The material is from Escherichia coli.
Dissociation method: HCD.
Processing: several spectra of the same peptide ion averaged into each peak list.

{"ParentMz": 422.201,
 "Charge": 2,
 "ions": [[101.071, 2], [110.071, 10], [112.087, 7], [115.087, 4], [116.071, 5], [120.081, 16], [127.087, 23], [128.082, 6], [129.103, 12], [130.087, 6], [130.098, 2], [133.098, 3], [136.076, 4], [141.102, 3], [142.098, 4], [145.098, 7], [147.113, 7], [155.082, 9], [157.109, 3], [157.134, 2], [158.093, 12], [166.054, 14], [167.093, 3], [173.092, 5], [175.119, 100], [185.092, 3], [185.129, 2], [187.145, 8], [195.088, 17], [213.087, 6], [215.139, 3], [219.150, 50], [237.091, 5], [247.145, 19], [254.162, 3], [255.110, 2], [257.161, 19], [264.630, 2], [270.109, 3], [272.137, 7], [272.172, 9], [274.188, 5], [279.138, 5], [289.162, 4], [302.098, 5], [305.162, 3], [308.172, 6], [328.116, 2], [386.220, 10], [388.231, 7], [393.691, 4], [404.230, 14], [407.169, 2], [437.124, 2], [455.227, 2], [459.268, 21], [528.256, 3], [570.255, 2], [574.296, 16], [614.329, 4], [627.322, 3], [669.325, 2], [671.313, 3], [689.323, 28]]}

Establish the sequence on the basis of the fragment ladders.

With a charge of 2+, the precursor at m/z 422.201 amounts to 842.387 Da as a neutral molecule.

y ions read from the C-terminal end; the starting point is water plus a proton (19.018):
y1 175.119: +156.101 = R
y2 289.162: +114.043 = N
y3 388.231: +99.069 = V
y4 459.268: +71.037 = A
y5 574.296: +115.028 = D
y6 689.323: +115.027 = D
From the final y ion to the full peptide (MH+): 154.07 = possibly G + P (order not shown)

Reading the b ions from the N-terminus, with a proton (1.007) as the start:
b2 155.082: +154.075 = possibly G + P (order not shown)
b3 270.109: +115.027 = D

What the steps support is <154.075>DDAVNR; they leave the rest open.

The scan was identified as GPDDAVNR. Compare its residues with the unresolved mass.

GP weighs 154.074, for the gap of 154.075.
The peptide's calculated mass is 842.388 Da.

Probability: 0.99
Fragment ions:
* 112.09 = immonium R-NH3
* 127.09 = a2
* 155.08 = b2
* 157.11 = y1-H2O
* 158.09 = y1-NH3
* 175.12 = y1
* 185.09 = internal-PD-CO
* 213.09 = internal-PD
* 270.11 = b3
* 272.14 = y2-NH3
* 279.14 = y5-NH3 2+
* 289.16 = y2
* 302.10 = internal-DDA
* 328.12 = internal-PDD
* 388.23 = y3
* 393.69 = y7 2+
* 459.27 = y4
* 574.30 = y5
* 671.31 = y6-H2O
* 689.32 = y6